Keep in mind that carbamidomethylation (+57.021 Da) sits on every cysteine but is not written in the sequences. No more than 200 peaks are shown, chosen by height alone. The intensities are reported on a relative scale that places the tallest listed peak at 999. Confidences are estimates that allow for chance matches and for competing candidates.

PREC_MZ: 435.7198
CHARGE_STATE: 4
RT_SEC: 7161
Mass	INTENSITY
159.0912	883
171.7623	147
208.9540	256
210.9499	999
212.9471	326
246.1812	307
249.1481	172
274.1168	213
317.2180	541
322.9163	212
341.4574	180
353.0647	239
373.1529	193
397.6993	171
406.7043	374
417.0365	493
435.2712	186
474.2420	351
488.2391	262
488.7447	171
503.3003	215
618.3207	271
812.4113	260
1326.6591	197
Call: KRDWPEYFDWAVK
Confidence in the match: firm
Formula: C84H114N20O21
Error: +1.9 ppm
Share of listed intensity explained: 48%
Bonds covered: 6 of 12
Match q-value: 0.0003
Precursor neutral mass: 1738.850 Da
Annotation: 159.0912 = immonium W; 246.1812 = y2; 317.2180 = y3; 373.1529 = internal DWA; 397.6993 = b6-H2O++; 406.7043 = b6++; 488.2391 = b7++; 488.7447 = b7++ isotope; 503.3003 = y4; 618.3207 = y5; 812.4113 = b6

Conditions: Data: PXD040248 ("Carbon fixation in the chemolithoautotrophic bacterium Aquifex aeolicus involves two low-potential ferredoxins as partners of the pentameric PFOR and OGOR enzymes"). The sample was sourced from Aquifex aeolicus. Enzyme used for proteolysis: trypsin. Spectra were recorded on Q Exactive using HCD fragmentation.